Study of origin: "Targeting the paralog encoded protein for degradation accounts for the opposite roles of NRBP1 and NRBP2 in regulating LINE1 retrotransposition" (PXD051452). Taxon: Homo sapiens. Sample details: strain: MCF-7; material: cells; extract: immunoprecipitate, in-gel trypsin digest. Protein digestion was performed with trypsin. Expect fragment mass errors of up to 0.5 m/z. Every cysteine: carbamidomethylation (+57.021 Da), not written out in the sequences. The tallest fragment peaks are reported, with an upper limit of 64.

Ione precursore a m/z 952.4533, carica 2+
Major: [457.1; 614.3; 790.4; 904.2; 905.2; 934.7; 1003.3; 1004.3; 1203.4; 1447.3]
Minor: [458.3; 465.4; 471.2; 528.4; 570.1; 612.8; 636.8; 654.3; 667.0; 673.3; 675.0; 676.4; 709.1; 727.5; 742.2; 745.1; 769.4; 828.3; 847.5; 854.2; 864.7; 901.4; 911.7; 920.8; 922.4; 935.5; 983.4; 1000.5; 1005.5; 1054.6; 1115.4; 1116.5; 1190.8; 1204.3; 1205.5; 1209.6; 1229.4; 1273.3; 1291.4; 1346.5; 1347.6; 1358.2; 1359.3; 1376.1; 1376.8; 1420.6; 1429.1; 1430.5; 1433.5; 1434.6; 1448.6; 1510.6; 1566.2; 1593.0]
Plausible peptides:
#1 LEDLSE[Methyl]SIVNDFAYM[Oxidation]K (90%)
Elemental formula: C84H130N18O30S
Theoretical neutral mass: 1902.8921 Da
Error: -0.0 ppm
Matched intensity: 50%
Backbone bonds with an ion: 9 of 15
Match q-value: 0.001
Source protein: Transmembrane emp24 domain-containing protein 10 (TMED10, P49755)
Organism: Homo sapiens
Measured neutral mass: 1902.892 Da
Peak labels: 457.1 [y3 +YM[Oxidation]K], 675.0 [y5 +FA], 790.4 [y6 +D], 904.2 [y7 +N], 1003.3 [y8 +V], 1116.5 [y9 +I], 1203.4 [y10 +S], 1346.5 [y11 +E[Methyl]], 1433.5 [y12 +S], 471.2 [b4], 901.4 [b8], 1000.5 [b9 +V], 1229.4 [b11 +ND], 1447.3 [b13 +FA], 1430.5 [b13-17], 673.3 [a6], 458.3 [y3 13C], 1004.3 [y8 13C], 1204.3 [y10 13C], 1347.6 [y11 13C], 1434.6 [y12 13C]